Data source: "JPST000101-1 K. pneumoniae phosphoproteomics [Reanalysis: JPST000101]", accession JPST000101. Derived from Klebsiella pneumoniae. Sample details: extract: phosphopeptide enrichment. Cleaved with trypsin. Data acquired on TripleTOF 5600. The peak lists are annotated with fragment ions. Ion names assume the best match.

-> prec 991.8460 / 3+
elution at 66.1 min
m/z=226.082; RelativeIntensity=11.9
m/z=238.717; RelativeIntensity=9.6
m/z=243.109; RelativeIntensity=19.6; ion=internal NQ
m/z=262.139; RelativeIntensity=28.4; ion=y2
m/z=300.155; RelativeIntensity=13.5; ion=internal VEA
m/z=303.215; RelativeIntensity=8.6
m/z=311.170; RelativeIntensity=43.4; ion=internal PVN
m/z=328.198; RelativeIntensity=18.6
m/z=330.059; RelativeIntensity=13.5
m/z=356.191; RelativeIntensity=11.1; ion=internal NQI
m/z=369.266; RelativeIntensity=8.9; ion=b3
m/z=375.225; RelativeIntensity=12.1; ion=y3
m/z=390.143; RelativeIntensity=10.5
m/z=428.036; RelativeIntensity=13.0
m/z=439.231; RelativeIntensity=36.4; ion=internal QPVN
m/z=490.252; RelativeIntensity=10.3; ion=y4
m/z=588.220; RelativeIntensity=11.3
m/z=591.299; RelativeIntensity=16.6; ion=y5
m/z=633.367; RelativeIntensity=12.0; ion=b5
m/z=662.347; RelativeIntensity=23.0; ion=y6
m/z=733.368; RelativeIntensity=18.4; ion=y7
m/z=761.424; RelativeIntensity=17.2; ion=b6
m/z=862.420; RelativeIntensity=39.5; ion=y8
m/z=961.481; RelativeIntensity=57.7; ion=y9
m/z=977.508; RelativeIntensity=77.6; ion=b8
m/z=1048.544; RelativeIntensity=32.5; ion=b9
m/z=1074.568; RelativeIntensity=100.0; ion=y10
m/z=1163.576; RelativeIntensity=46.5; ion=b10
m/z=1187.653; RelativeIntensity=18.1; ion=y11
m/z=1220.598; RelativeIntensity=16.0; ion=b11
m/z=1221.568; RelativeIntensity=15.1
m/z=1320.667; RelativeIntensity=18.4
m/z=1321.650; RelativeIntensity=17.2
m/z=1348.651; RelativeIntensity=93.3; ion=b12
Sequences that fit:
1) RLVTYQTDAN(deam)GQPVNQILVEAATDIDK, confident
Precursor mass error: +2.4 ppm | Share of listed intensity explained: 84% | Bond coverage: 18 of 26 | From protein: Succinate--CoA ligase [ADP-forming] subunit beta (sucC, A6T6F6) | Residues: 80-106 | Protein's organism: Klebsiella pneumoniae